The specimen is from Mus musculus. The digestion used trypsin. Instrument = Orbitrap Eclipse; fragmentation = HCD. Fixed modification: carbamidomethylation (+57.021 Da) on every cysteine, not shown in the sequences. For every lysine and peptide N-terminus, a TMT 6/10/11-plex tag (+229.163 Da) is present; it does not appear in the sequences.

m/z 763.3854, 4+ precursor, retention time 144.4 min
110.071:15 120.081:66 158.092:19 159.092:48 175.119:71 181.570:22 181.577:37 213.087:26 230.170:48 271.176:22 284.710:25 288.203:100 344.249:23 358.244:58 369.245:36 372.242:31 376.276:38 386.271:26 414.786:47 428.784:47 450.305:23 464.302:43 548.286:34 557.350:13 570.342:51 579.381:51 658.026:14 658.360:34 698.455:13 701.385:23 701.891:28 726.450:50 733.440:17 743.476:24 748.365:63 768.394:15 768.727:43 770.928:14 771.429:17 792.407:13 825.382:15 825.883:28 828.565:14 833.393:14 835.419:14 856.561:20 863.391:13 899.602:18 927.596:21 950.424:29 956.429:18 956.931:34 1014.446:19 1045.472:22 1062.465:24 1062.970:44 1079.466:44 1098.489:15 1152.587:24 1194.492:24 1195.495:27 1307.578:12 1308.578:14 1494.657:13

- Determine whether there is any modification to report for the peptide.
  No reportable modification.

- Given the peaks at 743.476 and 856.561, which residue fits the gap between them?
  gap=113.085; residue=leucine or isoleucine (L/I); residue mass=113.084

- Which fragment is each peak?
  120.081: immonium F | 158.092: y1-NH3 | 159.092: immonium W | 175.119: y1 | 213.087: internal PD | 230.170: intact tag | 271.176: y2-NH3 | 288.203: y2 | 372.242: b4++ | 386.271: b1 | 428.784: b5++ | 464.302: b6++ | 548.286: y4 | 570.342: b8++ | 579.381: b3-NH3 | 658.026: b14+++ | 701.385: b10++ | 701.891: b10++ 13C | 726.450: b4-NH3 | 743.476: b4 | 748.365: y6 | 768.394: b17+++ | 770.928: b11-NH3++ | 771.429: b11-NH3++ 13C | 825.382: y13++ | 825.883: y13++ 13C | 828.565: a5 | 856.561: b5 | 863.391: y7 | 899.602: a6 | 927.596: b6 | 950.424: y8 | 956.429: y15++ | 956.931: y15++ 13C | 1062.465: y17++ | 1062.970: y17++ 13C | 1079.466: y9 | 1194.492: y10 | 1195.495: y10 13C | 1307.578: y11 | 1308.578: y11 13C

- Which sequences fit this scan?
    RPLFLAPDFDRWLDESDAEMELR, probability 0.99

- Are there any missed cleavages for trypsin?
  The missed-cleavage count is 1, with no cut after R11.